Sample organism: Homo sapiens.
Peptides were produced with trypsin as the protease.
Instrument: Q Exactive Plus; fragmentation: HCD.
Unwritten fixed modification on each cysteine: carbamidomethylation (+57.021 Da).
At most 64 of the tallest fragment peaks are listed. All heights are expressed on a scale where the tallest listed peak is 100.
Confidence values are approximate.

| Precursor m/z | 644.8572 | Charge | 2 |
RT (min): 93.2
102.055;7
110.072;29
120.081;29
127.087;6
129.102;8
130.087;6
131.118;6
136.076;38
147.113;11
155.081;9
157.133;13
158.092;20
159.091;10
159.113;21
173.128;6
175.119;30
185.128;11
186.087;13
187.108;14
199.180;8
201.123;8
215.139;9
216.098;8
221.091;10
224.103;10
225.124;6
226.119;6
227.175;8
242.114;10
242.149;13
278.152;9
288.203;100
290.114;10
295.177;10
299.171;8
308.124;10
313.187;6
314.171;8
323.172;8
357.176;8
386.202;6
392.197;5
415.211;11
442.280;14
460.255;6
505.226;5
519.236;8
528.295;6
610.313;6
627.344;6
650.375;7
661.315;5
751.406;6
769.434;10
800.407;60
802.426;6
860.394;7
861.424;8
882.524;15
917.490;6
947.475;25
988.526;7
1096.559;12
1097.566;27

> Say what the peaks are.
mz,ion
147.113,y1 +K
278.152,y2 +M
415.211,y3 +H
528.295,y4 +L
769.434,y6 +QL
882.524,y7 +I
221.091,b2 +YG
308.124,b3 +S
129.102,y1-H2O
130.087,y1-NH3
290.114,b3-H2O
110.072,immonium H
136.076,immonium Y

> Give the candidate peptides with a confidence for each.
YGSVIQLLHMK
Est. probability: 99%

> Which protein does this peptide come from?
Inositol 1,4,5-trisphosphate-gated calcium channel ITPR3 (ITPR3, Q14573), residues 118 to 128.

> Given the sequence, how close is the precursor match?
With a calculated m/z of 644.8577, the error comes to -0.8 ppm.

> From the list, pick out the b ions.
b2 and b3.

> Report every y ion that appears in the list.
y1, y2, y3, y4, y6 and y7.